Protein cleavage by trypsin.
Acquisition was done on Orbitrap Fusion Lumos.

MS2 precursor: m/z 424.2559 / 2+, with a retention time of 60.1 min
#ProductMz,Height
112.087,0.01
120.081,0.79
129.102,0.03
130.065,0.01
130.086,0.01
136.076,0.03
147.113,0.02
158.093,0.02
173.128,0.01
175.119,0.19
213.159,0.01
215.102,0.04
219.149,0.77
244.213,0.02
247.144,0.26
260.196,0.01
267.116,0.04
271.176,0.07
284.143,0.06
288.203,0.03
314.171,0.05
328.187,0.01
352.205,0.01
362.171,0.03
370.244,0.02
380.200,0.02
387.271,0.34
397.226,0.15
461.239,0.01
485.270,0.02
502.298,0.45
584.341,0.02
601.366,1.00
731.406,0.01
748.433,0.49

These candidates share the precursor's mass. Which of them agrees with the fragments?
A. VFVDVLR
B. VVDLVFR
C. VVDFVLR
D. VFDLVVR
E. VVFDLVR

A, that is, VFVDVLR.

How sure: very high, 99%
Peak annotations:
ion	m/z
y1	175.12
y2	288.20
y3	387.27
y4	502.30
y5	601.37
y6	748.43
b2	247.14
b4	461.24
y1-NH3	158.09
y2-NH3	271.18
y3-NH3	370.24
y4-NH3	485.27
y5-NH3	584.34
y6-NH3	731.41
a2	219.15
int. VL	213.16
int. VD	215.10
int. VDV	314.17
int. DVL	328.19
int. FVD	362.17
R-NH3 immonium	112.09
F immonium	120.08